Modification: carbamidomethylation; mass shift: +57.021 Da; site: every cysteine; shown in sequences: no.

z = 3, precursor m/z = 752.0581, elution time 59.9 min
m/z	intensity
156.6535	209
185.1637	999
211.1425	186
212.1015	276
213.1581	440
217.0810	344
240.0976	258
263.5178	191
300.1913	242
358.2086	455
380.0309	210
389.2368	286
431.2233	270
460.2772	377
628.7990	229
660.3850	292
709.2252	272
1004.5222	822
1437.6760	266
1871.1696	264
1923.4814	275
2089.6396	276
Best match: VISLTFMSEELDQTSLAELK
Est. probability: 90%
Chemical formula: C99H164N22O35S
Bond coverage: 6 of 19
Protein: Alpha-carbonic anhydrase domain-containing protein (TGGT1_297070, A0A125YMC5)
Taxon: Toxoplasma gondii
Neutral mass: 2253.152 Da
Stretches of unproven order: V1-I2, L4-L11, D12-T14, S15-L16, E18-K20
Identified fragments: 389.2368 -> y3, 460.2772 -> y4, 660.3850 -> y6, 1004.5222 -> y9, 213.1581 -> b2, 300.1913 -> b3, 185.1637 -> a2, 217.0810 -> internal-SE

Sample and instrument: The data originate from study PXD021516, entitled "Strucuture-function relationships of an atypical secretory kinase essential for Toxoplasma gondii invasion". Species of origin: Toxoplasma gondii GT1. Proteolysis: trypsin. Note that the instrument was Q Exactive Plus.